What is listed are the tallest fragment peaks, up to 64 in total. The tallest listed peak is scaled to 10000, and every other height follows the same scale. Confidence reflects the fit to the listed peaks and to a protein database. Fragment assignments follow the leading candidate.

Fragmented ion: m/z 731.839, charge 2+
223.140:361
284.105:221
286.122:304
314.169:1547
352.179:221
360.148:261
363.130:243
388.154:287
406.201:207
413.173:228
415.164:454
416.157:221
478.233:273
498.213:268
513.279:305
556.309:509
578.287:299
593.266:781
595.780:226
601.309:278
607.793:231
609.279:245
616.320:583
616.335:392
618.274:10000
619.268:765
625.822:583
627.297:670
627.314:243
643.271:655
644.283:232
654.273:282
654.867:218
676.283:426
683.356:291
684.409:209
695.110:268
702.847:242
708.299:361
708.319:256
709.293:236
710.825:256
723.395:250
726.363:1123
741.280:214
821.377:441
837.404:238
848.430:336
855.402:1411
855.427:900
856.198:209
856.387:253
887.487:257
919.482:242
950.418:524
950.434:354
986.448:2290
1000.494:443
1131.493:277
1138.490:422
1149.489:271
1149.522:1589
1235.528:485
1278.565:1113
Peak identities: 627.30 is y5; 726.36 is y6; 855.40 is y7; 986.45 is y8; 1149.52 is y9; 1278.57 is y10; 314.17 is b3; 609.28 is y5-H2O; 837.40 is y7-H2O; 1131.49 is y9-H2O
Call: ALEYMEVDTYTK (confidence 99%)
Modified residues: none
Molecular formula: C65H99N13O23S
Calculated mass: 1461.6697 Da
Cleavages seen: 6 of 11
Stretches of unproven order: A1-L2, D8-K12

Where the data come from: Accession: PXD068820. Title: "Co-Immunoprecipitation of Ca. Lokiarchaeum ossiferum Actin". The sample was obtained from Candidatus Lokiarchaeum ossiferum. Digestion protease: trypsin. Spectrometer: timsTOF HT.